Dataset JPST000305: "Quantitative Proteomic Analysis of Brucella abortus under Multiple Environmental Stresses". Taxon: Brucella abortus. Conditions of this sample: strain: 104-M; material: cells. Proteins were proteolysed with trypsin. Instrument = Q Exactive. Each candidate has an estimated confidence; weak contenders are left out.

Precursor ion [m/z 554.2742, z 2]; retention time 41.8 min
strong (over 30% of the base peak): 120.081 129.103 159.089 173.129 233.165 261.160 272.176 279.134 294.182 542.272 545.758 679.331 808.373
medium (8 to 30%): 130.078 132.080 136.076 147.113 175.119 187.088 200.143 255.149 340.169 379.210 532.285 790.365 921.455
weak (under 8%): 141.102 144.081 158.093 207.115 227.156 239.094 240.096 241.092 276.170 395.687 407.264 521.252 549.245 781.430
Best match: WIEHYGFR 0.99
Explained intensity: 46%; Bond coverage: 6 of 7; Order not shown by the fragments: G6-F7
Peak annotations: immonium F at 120.081, immonium Y at 136.076, y1-NH3 at 158.093, y1 at 175.119, a2 at 272.176, y5++ at 340.169, y3 at 379.210, y6-H2O++ at 395.687, y4 at 542.272, p-NH3++ at 545.758, y5 at 679.331, y6-H2O at 790.365, y6 at 808.373, y7 at 921.455